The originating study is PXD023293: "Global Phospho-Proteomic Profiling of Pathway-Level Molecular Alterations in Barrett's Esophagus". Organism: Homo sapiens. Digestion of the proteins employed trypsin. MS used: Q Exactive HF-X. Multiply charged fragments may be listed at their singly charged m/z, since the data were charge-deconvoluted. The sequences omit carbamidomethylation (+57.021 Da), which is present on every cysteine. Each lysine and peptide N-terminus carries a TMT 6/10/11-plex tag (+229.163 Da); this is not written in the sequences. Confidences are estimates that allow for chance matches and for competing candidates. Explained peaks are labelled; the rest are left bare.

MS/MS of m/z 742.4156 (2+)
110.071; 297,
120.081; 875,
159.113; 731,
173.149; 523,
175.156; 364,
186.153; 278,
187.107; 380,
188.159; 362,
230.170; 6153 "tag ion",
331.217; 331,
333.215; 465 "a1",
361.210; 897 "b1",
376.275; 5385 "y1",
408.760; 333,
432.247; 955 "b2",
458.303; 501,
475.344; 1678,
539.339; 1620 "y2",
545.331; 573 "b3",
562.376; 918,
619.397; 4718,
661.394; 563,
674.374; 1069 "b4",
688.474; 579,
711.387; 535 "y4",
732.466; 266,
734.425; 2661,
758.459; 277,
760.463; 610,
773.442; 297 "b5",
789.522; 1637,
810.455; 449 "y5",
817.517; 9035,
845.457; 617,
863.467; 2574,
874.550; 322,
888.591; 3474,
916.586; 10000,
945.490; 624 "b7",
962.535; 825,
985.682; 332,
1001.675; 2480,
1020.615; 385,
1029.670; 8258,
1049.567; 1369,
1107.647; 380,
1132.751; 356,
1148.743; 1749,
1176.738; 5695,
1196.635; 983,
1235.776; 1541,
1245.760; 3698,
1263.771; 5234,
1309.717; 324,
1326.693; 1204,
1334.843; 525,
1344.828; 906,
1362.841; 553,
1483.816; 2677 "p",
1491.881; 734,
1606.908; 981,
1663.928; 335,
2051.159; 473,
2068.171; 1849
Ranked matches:
  MALEVGDYK [90%]
Modifications: only the fixed ones; Formula: C61[13C]8H112N12[15N]2O19S; Mass error: +0.6 ppm; Matched intensity: 20%; Bond coverage: 7 of 8; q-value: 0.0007; Taxon: Homo sapiens; Neutral mass: 1482.817 Da; Residues whose order the peaks leave open: G6-D7